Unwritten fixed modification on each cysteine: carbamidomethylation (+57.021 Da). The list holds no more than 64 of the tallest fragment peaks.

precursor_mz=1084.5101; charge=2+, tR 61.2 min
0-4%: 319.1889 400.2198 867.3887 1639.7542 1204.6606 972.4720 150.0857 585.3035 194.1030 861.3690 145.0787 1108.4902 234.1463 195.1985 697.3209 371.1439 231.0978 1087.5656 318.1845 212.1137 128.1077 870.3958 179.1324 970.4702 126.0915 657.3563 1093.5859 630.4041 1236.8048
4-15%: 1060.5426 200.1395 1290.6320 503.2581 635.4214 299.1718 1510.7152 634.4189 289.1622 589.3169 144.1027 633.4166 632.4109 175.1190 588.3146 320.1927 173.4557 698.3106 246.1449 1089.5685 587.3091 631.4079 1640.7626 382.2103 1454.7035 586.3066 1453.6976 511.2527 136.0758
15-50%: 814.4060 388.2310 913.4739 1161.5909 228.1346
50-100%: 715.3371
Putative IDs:
- TLANEEGYESFVIPDDVGGR	strong
- TLANEEGYESFIVPDDVGGR	very weak
Modifications: none; Chemical formula: C94H142N24O35; Precursor error: -0.6 ppm; Matched intensity: 28%; Precursor neutral mass: 2167.006 Da
Annotation (first sequence): 136.0758 -> imm. Y, 175.1190 -> y1, 289.1622 -> y3, 299.1718 -> int(LAN), 382.2103 -> b4-H2O, 388.2310 -> y4, 400.2198 -> b4, 503.2581 -> y5, 511.2527 -> b5-H2O, 697.3209 -> b7-H2O, 861.3690 -> b8-NH3, 1161.5909 -> y11, 1290.6320 -> y12, 1453.6976 -> b13, 1454.7035 -> b13 isotope, 1510.7152 -> y14, 1639.7542 -> y15, 1640.7626 -> y15 isotope

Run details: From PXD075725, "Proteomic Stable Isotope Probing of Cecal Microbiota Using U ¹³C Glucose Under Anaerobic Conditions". Conditions of this sample: organism: mouse cecal microbiota; treatment: 100% U-13C glucose labelling; medium: deoxygenated M9 medium with 0.3 g/L sodium thioglycolate; setting: anaerobic incubation. Enzyme used for proteolysis: trypsin. Setup: Orbitrap Fusion Lumos, HCD.